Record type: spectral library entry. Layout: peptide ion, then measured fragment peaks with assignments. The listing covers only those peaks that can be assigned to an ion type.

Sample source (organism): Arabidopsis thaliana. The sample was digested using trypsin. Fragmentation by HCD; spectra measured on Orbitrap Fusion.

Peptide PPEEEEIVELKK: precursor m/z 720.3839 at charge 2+
102.054, 5% (imm. E) / 129.102, 100% (y1-H2O) / 130.086, 13% (y1-NH3) / 147.112, 24% (y1) / 227.102, 11% (internal-PE)
242.186, 17% (internal-LK) / 275.208, 31% (y2) / 356.144, 13% (internal-PEE) / 388.290, 17% (y3) / 453.193, 10% (b4)
517.328, 11% (y4) / 582.246, 19% (b5) / 614.226, 12% (internal-PEEEE) / 671.859, 84% (y11(2+)) / 711.283, 23% (b6)
729.482, 12% (y6) / 824.367, 39% (b7) / 923.426, 26% (b8) / 1052.475, 71% (b9) / 1116.623, 14% (y9)
1165.560, 28% (b10) / 1245.650, 14% (y10) / 1342.726, 14% (y11)
P(correct): 0.99

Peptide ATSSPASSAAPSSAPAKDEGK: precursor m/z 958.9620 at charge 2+
169.097, 8% (internal-PA) / 204.134, 5% (y2) / 238.118, 6% (internal-SPA-H2O) / 242.112, 5% (b3-H2O) / 256.129, 16% (internal-SPA)
297.193, 11% (internal-PAK) / 315.166, 6% (y3-H2O) / 329.146, 8% (b4-H2O) / 343.160, 7% (internal-SSPA) / 414.201, 6% (internal-PASSA)
448.204, 13% (y4) / 485.233, 7% (internal-PASSAA) / 576.297, 5% (y5) / 726.368, 6% (y7-H2O) / 742.342, 7% (b9-H2O)
744.390, 44% (y7) / 785.890, 25% (y17(2+)) / 813.364, 5% (b10-H2O) / 815.437, 8% (y8) / 831.386, 5% (b10)
902.452, 5% (y9) / 989.494, 9% (y10) / 1068.525, 7% (y11-H2O) / 1086.544, 100% (y11) / 1157.584, 32% (y12)
1228.614, 12% (y13) / 1315.644, 17% (y14) / 1402.687, 13% (y15) / 1473.713, 6% (y16) / 1570.769, 15% (y17)
P(correct): 0.99